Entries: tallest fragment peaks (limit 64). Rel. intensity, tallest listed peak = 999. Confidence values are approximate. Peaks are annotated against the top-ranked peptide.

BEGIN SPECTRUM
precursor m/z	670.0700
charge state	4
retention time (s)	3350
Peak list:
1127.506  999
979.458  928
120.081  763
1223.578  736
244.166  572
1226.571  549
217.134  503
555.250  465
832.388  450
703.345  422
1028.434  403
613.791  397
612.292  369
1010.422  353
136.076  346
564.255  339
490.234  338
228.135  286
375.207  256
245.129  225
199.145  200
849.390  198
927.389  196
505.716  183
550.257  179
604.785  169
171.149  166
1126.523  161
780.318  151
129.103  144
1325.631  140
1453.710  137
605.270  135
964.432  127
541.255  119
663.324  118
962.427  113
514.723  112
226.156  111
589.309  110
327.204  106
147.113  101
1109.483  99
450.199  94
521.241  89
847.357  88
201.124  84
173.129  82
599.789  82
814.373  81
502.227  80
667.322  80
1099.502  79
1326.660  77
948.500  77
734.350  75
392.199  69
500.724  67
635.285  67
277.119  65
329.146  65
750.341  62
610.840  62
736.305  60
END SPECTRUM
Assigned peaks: 120.081 [Imm-F] | 129.103 [y1-H2O] | 136.076 [Imm-Y] | 147.113 [y1] | 171.149 [int(VV-CO)] | 173.129 [int(TV-CO)] | 199.145 [int(VV)] | 201.124 [int(TV)] | 217.134 [int(PF-CO)] | 226.156 [y2-H2O] | 228.135 [int(VQ)] | 244.166 [y2] | 245.129 [int(PF)] | 277.119 [int(FE)] | 327.204 [int(VVQ)] | 329.146 [int(NVD)] | 375.207 [y3] | 392.199 [int(PFF)] | 490.234 [y4] | 502.227 [int(DTRE)] | 505.716 [b8-H2O 2+] | 514.723 [b8 2+] | 521.241 [int(PFFE)] | 555.250 [b9-H2O 2+] | 564.255 [b9 2+] | 604.785 [b10-H2O 2+] | 605.270 [b10-NH3 2+] | 612.292 [y10 2+] | 613.791 [b10 2+] | 635.285 [int(PFFEN)] | 663.324 [b11 2+] | 667.322 [y11-H2O 2+] | 703.345 [y6] | 734.350 [int(PFFENV)] | 780.318 [b6] | 814.373 [y7-H2O] | 832.388 [y7] | 927.389 [b7] | 962.427 [y8-NH3] | 979.458 [y8] | 1010.422 [b8-H2O] | 1028.434 [b8] | 1099.502 [a9] | 1109.483 [b9-H2O] | 1126.523 [y9] | 1127.506 [b9] | 1223.578 [y10] | 1226.571 [b10] | 1325.631 [b11] | 1453.710 [b12]
Rank 1: YDTREDFTVVVQPFFENVDMPK at M+1 (confidence 75%); alternatively YDTREDFTVVVQ[+0.9840]PFFENVDMPK (confidence 15%)
The 1 Da shift has two readings: isotope or deamidation.
Protein's organism: Homo sapiens

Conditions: Biological source: Homo sapiens. Digestion of the proteins employed trypsin. Fragmentation was carried out by HCD.